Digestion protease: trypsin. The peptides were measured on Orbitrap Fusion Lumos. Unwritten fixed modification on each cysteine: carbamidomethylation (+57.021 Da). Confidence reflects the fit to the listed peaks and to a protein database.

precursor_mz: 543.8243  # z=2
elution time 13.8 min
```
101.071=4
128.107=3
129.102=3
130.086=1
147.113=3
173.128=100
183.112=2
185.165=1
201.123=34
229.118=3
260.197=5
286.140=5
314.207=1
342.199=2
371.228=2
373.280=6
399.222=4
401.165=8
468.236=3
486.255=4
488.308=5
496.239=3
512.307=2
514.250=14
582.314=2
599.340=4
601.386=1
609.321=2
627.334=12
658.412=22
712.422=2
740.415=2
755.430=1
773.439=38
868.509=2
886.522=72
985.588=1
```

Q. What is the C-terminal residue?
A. That is lysine (K).

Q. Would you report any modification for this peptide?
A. No, none.

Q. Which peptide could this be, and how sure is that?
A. TVIDGLDLLK
Est. probability: 99%
Runners-up: none

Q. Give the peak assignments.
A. y1-H2O at 129.102 | y1-NH3 at 130.086 | y1 at 147.113 | a2 at 173.128 | b2-H2O at 183.112 | b2 at 201.123 | int(ID) at 229.118 | y2 at 260.197 | int(IDG) at 286.140 | b3 at 314.207 | int(LDL) at 342.199 | y3 at 373.280 | int(IDGL) at 399.222 | int(DGLD) at 401.165 | b5 at 486.255 | y4 at 488.308 | b6 at 599.340 | y5 at 601.386 | y6 at 658.412 | y7-H2O at 755.430 | y7 at 773.439 | y8-H2O at 868.509 | y8 at 886.522 | y9 at 985.588

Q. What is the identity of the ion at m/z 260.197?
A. The signal at m/z 260.197 is annotated y2: the last 2 residues (LK), charge 1+.

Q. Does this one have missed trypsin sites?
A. Zero missed sites.